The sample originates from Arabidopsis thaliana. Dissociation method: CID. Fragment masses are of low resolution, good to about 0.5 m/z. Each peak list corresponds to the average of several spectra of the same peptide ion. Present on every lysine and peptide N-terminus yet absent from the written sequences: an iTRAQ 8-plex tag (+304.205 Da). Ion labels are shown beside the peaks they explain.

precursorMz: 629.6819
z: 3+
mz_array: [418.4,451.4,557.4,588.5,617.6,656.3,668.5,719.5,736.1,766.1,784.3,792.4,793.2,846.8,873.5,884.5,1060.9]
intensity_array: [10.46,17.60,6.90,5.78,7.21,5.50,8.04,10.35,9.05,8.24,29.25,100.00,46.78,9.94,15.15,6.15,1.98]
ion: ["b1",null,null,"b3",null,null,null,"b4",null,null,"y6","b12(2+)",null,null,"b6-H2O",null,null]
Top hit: ILGMATLVEVHDER - very likely
Modified residues: only the fixed ones | Molecular formula: C75[13C]7H139N22[15N]O25S | Theoretical neutral mass: 1886.0238 Da | Matched intensity: 57% | Stretches of unproven order: L2-G3, A5-V8, E9-D12, E13-R14